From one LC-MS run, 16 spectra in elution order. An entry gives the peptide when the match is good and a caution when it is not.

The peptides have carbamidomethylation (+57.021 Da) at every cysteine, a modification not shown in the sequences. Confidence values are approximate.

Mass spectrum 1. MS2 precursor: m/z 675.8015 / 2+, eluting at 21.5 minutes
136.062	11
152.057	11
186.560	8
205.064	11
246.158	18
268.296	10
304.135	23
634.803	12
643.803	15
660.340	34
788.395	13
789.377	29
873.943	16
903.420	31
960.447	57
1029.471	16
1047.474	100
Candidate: VGM(+15.99)SGNEADQ(+0.98)VAR
Est. probability: 80%
Also possible: VGM(+15.99)SGN(+0.98)EADQVAR, 10%
Protein: Putative peptidase (FEAC_01050, A0A0D8FXW7)
Taxon: Ferrimicrobium acidiphilum
Assignments (first sequence):
  246.158 y(2)
  660.340 y(6)
  789.377 y(7)
  903.420 y(8)
  960.447 y(9)
  1047.474 y(10)
  304.135 b(3)
  1029.471 y(10)-H2O
  643.803 prec-CH4SO++
  205.064 internal GM(+15.99)

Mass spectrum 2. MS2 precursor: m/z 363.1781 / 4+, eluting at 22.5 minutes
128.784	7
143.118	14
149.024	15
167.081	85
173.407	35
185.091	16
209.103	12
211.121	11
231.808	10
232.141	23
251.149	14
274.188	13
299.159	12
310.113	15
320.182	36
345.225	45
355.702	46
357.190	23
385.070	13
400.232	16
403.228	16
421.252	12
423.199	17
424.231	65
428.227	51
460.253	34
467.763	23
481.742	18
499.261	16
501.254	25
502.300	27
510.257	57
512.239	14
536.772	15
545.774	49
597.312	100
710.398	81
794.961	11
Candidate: EMVAGN(+0.98)HLHDIGR
Est. probability: 98%
Share of listed intensity explained: 56%
Bonds covered: 9 of 12
Protein: Methionine aminopeptidase (map, A0A0D8FXP9)
Taxon: Ferrimicrobium acidiphilum
Assignments:
  232.141 y(2)
  345.225 y(3)
  460.253 y(4)
  597.312 y(5)
  299.159 y(5)++
  710.398 y(6)
  355.702 y(6)++
  424.231 y(7)++
  481.742 y(8)++
  510.257 y(9)++
  545.774 y(10)++
  501.254 y(9)-H2O++
  536.772 y(10)-H2O++
  251.149 internal HL
  310.113 internal GN(+0.98)H
  423.199 internal GN(+0.98)HL

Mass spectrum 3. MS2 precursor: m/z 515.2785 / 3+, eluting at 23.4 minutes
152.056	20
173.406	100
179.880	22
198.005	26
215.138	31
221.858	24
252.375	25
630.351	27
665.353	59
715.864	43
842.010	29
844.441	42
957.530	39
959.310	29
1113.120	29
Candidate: LTTEAAIVDKPEEK
Est. probability: 90%
Share of listed intensity explained: 44%
Bonds covered: 5 of 13
Protein: Chaperonin GroEL (groL2, A0A0D8FWT3)
Taxon: Ferrimicrobium acidiphilum
Specificity: one end was not made by the enzyme
Assignments:
  630.351 y(5)
  844.441 y(7)
  957.530 y(8)
  665.353 y(12)++
  715.864 y(13)++
  215.138 b(2)

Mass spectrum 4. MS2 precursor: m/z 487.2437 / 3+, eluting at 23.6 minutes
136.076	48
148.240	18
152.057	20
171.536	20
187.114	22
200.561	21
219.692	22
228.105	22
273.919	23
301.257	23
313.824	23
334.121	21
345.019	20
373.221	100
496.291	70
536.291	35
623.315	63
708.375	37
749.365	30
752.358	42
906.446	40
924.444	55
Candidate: RIPEPDESYPTR
Est. probability: 90%
Share of listed intensity explained: 66%
Bonds covered: 5 of 11
Protein: Protease 2 (ptrB, A0A0D8FYJ7)
Taxon: Ferrimicrobium acidiphilum
Specificity: one end was not made by the enzyme
Assignments:
  373.221 y(3)
  187.114 y(3)++
  536.291 y(4)
  623.315 y(5)
  752.358 y(6)
  496.291 b(4)
  708.375 b(6)
  924.444 b(8)
  906.446 b(8)-H2O
  136.076 imm Y

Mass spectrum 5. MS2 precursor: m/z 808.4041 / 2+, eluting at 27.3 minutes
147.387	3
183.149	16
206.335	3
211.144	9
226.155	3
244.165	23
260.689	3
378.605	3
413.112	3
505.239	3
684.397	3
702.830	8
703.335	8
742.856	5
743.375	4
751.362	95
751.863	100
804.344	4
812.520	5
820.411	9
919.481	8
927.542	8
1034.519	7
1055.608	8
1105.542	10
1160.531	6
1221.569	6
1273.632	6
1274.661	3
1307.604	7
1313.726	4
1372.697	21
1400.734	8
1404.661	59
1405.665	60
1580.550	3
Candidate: LPPSDADVTTLSGGER via the M+1 peak
Est. probability: 99%
Share of listed intensity explained: 76%
Bonds covered: 8 of 15
Protein: Energy-dependent translational throttle protein EttA (ettA, A0A0D8FU70)
Taxon: Ferrimicrobium acidiphilum
Assignments:
  505.239 y(5)
  820.411 y(8)
  919.481 y(9)
  1034.519 y(10)
  1105.542 y(11)
  1307.604 y(13)
  1404.661 y(14)
  702.830 y(14)++
  751.362 y(15)++
  211.144 b(2)
  742.856 y(15)-NH3++
  183.149 a(2)
  703.335 y(14)++ iso1
  751.863 y(15)++ iso1
  1405.665 y(14) iso1

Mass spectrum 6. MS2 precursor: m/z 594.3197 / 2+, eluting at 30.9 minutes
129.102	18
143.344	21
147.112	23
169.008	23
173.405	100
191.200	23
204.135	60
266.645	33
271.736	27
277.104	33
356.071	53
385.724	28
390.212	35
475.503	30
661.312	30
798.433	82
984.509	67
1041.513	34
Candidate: GPLRNPYWGK
Est. probability: 75%
Assignments:
  147.112 y(1)
  204.135 y(2)
  390.212 y(3)
  798.433 b(7)
  984.509 b(8)
  1041.513 b(9)
  129.102 y(1)-H2O

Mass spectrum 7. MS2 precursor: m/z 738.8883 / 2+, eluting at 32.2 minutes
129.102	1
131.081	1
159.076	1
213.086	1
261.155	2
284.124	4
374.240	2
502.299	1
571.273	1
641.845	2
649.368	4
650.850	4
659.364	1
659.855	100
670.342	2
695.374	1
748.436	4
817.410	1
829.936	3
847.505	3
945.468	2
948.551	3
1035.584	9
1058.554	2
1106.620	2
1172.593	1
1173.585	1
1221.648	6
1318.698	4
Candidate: ASPTGDLVFESVRV
Est. probability: 60%
Assignments:
  948.551 y(8)
  1221.648 y(11)
  1318.698 y(12)
  659.855 y(12)++
  159.076 b(2)
  650.850 y(12)-H2O++
  131.081 a(2)

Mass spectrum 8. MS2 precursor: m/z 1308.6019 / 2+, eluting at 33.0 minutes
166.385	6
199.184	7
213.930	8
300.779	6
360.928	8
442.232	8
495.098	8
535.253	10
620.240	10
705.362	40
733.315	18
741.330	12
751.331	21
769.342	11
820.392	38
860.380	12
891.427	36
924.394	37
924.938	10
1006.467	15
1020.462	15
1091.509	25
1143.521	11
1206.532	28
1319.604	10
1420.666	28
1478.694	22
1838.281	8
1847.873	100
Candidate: LSGSSSSYPTTQTLDAQ(+0.98)AN(+0.98)GLCLDK
Est. probability: 90%
Share of listed intensity explained: 64%
Bonds covered: 10 of 24
Protein: Septum formation-related domain-containing protein (FEAC_27440, A0A0D8FRB0)
Taxon: Ferrimicrobium acidiphilum
Assignments:
  535.253 y(4)
  705.362 y(6)
  820.392 y(7)
  891.427 y(8)
  1020.462 y(9)
  1091.509 y(10)
  1206.532 y(11)
  1319.604 y(12)
  1420.666 y(13)
  1847.873 y(17)
  769.342 b(8)
  751.331 b(8)-H2O

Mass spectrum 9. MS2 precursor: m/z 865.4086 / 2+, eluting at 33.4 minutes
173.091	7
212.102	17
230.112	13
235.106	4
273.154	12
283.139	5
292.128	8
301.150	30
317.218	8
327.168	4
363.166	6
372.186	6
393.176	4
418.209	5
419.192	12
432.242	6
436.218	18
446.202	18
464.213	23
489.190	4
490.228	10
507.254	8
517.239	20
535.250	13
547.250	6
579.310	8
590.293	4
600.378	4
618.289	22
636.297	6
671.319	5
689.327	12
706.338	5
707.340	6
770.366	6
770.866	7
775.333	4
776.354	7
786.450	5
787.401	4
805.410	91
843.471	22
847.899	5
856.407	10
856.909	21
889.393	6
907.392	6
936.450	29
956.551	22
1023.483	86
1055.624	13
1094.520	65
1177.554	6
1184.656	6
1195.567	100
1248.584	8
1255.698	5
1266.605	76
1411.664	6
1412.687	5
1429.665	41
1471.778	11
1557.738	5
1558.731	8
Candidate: ATGAYATASMPEFDGLK
Est. probability: 99%
Share of listed intensity explained: 82%
Bonds covered: 12 of 16
Protein: Leucine-specific-binding protein (livK, A0A0D8FQH3)
Taxon: Ferrimicrobium acidiphilum
Specificity: one end was not made by the enzyme
Assignments:
  317.218 y(3)
  432.242 y(4)
  579.310 y(5)
  805.410 y(7)
  936.450 y(8)
  1023.483 y(9)
  1094.520 y(10)
  1195.567 y(11)
  1266.605 y(12)
  1429.665 y(13)
  1557.738 y(15)
  173.091 b(2)
  230.112 b(3)
  301.150 b(4)
  464.213 b(5)
  535.250 b(6)
  636.297 b(7)
  707.340 b(8)
  787.401 y(7)-H2O
  1177.554 y(11)-H2O
  1248.584 y(12)-H2O
  1411.664 y(13)-H2O
  706.338 y(13)-H2O++
  770.366 y(15)-H2O++
  212.102 b(3)-H2O
  283.139 b(4)-H2O
  446.202 b(5)-H2O
  517.239 b(6)-H2O
  618.289 b(7)-H2O
  689.327 b(8)-H2O
  776.354 b(9)-H2O
  907.392 b(10)-H2O
  273.154 a(4)
  436.218 a(5)
  507.254 a(6)
  856.407 prec-H2O++
  235.106 internal AY
  292.128 internal GAY
  363.166 internal GAYA
  393.176 internal TGAY
  770.866 y(15)-H2O++ iso1
  1558.731 y(15) iso1

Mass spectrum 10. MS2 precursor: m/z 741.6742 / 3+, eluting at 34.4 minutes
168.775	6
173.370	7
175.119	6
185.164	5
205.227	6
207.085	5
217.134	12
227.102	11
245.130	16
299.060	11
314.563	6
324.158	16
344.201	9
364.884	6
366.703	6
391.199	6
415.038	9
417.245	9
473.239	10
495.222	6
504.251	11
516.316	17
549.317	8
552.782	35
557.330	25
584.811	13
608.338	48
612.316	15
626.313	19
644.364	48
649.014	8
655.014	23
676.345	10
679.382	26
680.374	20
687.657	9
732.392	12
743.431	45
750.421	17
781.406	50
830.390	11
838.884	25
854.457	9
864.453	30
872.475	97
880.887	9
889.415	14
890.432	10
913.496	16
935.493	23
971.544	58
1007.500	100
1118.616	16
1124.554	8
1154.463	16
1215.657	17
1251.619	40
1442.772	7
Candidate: YGLQTMCEGGGMANAYVIER via the M+3 peak
Est. probability: 90%
Share of listed intensity explained: 14%
Bonds covered: 8 of 19
Protein: Beta-ketoadipyl-CoA thiolase (pcaF1, A0A0D8FWB8)
Taxon: Ferrimicrobium acidiphilum
Assignments:
  175.119 y(1)
  417.245 y(3)
  516.316 y(4)
  679.382 y(5)
  750.421 y(6)
  864.453 y(7)
  935.493 y(8)
  1154.463 b(11)
  732.392 y(6)-H2O
  366.703 y(6)-H2O++

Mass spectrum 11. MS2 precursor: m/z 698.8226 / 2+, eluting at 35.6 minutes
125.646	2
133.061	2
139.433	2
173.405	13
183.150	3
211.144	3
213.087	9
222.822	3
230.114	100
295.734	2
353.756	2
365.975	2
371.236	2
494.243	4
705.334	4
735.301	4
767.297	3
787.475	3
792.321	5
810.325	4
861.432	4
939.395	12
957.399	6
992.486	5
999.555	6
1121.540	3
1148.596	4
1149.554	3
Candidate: TASSYDGAGFPIPN
Est. probability: 90%
Share of listed intensity explained: 68%
Bonds covered: 4 of 13
Protein: Lipoprotein (FEAC_11300, A0A0D8FY41)
Taxon: Ferrimicrobium acidiphilum
Specificity: one end was not made by the enzyme
Assignments:
  133.061 y(1)
  230.114 y(2)
  810.325 b(9)
  957.399 b(10)
  213.087 y(2)-NH3
  735.301 b(8)-H2O
  792.321 b(9)-H2O
  939.395 b(10)-H2O
  183.150 internal PI-CO
  211.144 internal PI

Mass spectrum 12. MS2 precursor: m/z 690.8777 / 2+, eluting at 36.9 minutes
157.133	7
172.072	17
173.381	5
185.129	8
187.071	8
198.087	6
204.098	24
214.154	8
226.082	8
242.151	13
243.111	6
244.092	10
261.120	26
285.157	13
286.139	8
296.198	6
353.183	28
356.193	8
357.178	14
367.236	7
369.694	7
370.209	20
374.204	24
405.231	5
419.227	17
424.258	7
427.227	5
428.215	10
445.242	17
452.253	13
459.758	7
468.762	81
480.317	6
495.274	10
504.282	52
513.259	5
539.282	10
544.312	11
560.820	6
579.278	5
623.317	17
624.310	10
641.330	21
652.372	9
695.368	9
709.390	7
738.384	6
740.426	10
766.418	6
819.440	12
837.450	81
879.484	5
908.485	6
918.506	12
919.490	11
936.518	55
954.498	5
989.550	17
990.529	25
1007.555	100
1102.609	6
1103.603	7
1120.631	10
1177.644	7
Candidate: QLQVGDPVVAIGNA
Est. probability: 99%
Share of listed intensity explained: 69%
Bonds covered: 9 of 13
Protein: Putative serine protease HtrA (htrA, A0A0D8FYJ5)
Taxon: Ferrimicrobium acidiphilum
Specificity: one end was not made by the enzyme
Assignments:
  204.098 y(2)
  261.120 y(3)
  374.204 y(4)
  445.242 y(5)
  544.312 y(6)
  740.426 y(8)
  242.151 b(2)
  370.209 b(3)
  641.330 b(6)
  738.384 b(7)
  837.450 b(8)
  936.518 b(9)
  1007.555 b(10)
  1120.631 b(11)
  187.071 y(2)-NH3
  243.111 y(3)-H2O
  244.092 y(3)-NH3
  356.193 y(4)-H2O
  357.178 y(4)-NH3
  428.215 y(5)-NH3
  353.183 b(3)-NH3
  452.253 b(4)-NH3
  623.317 b(6)-H2O
  819.440 b(8)-H2O
  918.506 b(9)-H2O
  919.490 b(9)-NH3
  989.550 b(10)-H2O
  990.529 b(10)-NH3
  1103.603 b(11)-NH3
  214.154 a(2)
  157.133 internal AI-CO
  172.072 internal GN
  185.129 internal AI
  285.157 internal QVG
  296.198 internal PVV
  367.236 internal PVVA
  480.317 internal PVVAI

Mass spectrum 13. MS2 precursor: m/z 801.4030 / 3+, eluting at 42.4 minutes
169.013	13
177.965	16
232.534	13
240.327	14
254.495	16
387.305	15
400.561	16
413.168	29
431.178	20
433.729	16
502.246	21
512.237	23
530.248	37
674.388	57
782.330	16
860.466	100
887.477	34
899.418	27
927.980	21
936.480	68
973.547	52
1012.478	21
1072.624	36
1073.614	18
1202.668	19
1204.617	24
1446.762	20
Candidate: ETEAVPAEQGSTEVIWSDLLAR via the M+1 peak
Est. probability: 90%
Share of listed intensity explained: 63%
Bonds covered: 8 of 21
Protein: Anthranilate phosphoribosyltransferase (trpD, A0A0D8FU01)
Taxon: Ferrimicrobium acidiphilum
Assignments:
  674.388 y(6)
  860.466 y(7)
  973.547 y(8)
  1072.624 y(9)
  1446.762 y(13)
  936.480 y(17)++
  431.178 b(4)
  530.248 b(5)
  1012.478 b(10)
  927.980 y(17)-NH3++
  413.168 b(4)-H2O
  512.237 b(5)-H2O

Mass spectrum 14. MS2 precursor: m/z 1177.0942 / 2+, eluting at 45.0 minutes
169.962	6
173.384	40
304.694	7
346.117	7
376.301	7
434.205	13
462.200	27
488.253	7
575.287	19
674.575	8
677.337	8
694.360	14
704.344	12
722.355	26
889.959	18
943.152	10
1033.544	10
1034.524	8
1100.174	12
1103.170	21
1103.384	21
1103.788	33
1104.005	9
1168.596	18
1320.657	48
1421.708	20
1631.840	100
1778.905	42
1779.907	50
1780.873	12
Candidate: SPNYIFPLTPSTNFSVDNLAR
Est. probability: 90%
Share of listed intensity explained: 67%
Bonds covered: 5 of 20
Protein: Periplasmic oligopeptide-binding protein (oppA, A0A0D8FXN5)
Taxon: Ferrimicrobium acidiphilum
Specificity: one end was not made by the enzyme
Assignments:
  1320.657 y(12)
  1421.708 y(13)
  1631.840 y(15)
  1778.905 y(16)
  889.959 y(16)++
  462.200 b(4)
  575.287 b(5)
  722.355 b(6)
  1033.544 b(9)
  704.344 b(6)-H2O
  434.205 a(4)
  694.360 a(6)
  1168.596 prec-NH3++
  488.253 internal PNYI
  1779.907 y(16) iso1

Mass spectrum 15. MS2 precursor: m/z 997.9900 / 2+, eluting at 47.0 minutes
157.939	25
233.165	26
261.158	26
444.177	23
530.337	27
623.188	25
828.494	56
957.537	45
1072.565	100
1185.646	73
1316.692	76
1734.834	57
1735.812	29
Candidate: FLSDSEMLN(+0.98)EGLQLIER
Est. probability: 90%
Share of listed intensity explained: 83%
Bonds covered: 7 of 16
Protein: Spermatogenesis-associated protein 20-like TRX domain-containing protein (FEAC_24480, A0A0D8FU97)
Taxon: Ferrimicrobium acidiphilum
Assignments:
  530.337 y(4)
  828.494 y(7)
  957.537 y(8)
  1072.565 y(9)
  1185.646 y(10)
  1316.692 y(11)
  1734.834 y(15)
  261.158 b(2)
  233.165 a(2)

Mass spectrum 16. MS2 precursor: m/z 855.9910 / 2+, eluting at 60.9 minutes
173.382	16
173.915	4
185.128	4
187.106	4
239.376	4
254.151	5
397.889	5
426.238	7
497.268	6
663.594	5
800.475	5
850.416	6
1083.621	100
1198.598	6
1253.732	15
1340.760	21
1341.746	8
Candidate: IASVSGLPSVAVNEVLR
Est. probability: 90%
Share of listed intensity explained: 71%
Bonds covered: 5 of 16
Protein: ATP synthase subunit alpha (atpA, A0A0D8FX63)
Taxon: Ferrimicrobium acidiphilum
Specificity: one end was not made by the enzyme
Assignments:
  800.475 y(7)
  1083.621 y(10)
  1253.732 y(12)
  1340.760 y(13)
  185.128 b(2)
  254.151 b(3)-H2O
  497.268 b(6)-H2O

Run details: Sample origin: Ferrimicrobium acidiphilum DSM 19497. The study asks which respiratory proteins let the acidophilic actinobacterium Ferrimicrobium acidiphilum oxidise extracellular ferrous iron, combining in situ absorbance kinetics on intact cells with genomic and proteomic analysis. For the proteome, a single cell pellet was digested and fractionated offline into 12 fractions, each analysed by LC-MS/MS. Conditions of this sample: strain: DSM 19497; material: cells. Enzyme: trypsin. Note that the data were acquired on Orbitrap Fusion with HCD fragmentation.